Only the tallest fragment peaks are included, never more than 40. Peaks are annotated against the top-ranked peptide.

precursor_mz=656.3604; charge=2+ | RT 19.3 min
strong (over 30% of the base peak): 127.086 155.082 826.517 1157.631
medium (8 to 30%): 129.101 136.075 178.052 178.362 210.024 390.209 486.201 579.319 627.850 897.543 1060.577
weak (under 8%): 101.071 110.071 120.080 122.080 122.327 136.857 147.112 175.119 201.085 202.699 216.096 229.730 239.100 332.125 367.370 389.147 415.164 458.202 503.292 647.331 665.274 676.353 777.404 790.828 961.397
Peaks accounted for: 101.071: Q immonium, 127.086: a2, 155.082: b2, 175.119: y1, 216.096: int(SQ), 332.125: int(PM[+31.9898]A), 390.209: y3, 415.164: b4, 486.201: b5, 503.292: y4, 579.319: y10(2+), 627.850: y11(2+), 826.517: y7, 897.543: y8, 1060.577: y9, 1157.631: y10
Suggested sequence: GPPM[+31.9898]APIIISQR
How sure: 0.90
PTMs: dioxidation on M4; Formula: C57H98N16O17S; Monoisotopic mass: 1310.7017 Da; Share of listed intensity explained: 71%; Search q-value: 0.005; Source protein: Testis-expressed basic protein 1 (TSBP1, Q5SRN2); Location: 180-191; Neutral mass: 1310.706 Da; Order taken from the database: P6-I8, S10-Q11

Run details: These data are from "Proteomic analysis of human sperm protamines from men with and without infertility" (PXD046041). Taxon: Homo sapiens. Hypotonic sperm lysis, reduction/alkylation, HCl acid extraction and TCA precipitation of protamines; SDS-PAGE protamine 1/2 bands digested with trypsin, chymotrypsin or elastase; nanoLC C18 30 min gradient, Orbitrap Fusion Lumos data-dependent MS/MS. Experimental condition: material: sperm; extract: acid-extracted protamines, gel bands of protamine 1 and 2. Enzymatic digestion was performed using trypsin. Run on Orbitrap Fusion Lumos.